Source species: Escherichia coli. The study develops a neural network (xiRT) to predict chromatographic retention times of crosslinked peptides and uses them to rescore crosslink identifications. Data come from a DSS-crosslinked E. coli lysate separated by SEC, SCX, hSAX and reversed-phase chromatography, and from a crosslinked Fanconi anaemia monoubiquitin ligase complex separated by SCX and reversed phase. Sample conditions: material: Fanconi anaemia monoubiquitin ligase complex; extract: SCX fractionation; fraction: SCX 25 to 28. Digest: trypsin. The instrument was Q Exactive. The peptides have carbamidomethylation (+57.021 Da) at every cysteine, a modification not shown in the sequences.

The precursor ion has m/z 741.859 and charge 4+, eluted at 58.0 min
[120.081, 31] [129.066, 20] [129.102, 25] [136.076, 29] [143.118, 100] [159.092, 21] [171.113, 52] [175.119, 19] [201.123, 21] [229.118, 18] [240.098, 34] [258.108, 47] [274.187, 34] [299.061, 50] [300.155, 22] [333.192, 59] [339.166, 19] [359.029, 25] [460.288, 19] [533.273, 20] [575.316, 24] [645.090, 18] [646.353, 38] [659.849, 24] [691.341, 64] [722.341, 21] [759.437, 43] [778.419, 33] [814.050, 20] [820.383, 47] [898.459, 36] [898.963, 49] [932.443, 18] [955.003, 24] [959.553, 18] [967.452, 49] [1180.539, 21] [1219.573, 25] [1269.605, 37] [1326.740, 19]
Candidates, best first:
1. AVEQVSTEMFRKEYAEVFEGTAEWK, 90%
Formula: C133H198N32O43S
Calculated monoisotopic mass: 2963.4011 Da
Backbone bonds with an ion: 8 of 24
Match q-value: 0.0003
Source protein: Aconitate hydratase A (acnA, P25516)
Position in protein: 597-621
Residues the ladder does not order: A1-V2, Q4-V5, S6-V17, G20-T21, A22-E23, W24-K25
Assigned peaks:
143.118: a(2)
691.341: y(6)
333.192: y(2)
171.113: b(2)
967.452: y(8)
258.108: internal EQ
820.383: y(7)
240.098: internal EQ-18
120.081: imm(F)
136.076: imm(Y)
129.102: y(1)-18
1219.573: y(20)^2
300.155: b(3)
201.123: internal VE-28
159.092: imm(W)
533.273: y(4)
229.118: internal VE
Another precursor seems to contribute: IVKQHGHEEFIYLSGGILEVQPGNVTVLADTAIR (5+), giving y(1) 175.119, y(4) 460.288, y(5) 575.316, y(6) 646.353, y(7) 759.437, y(9) 959.553, y(13) 1326.740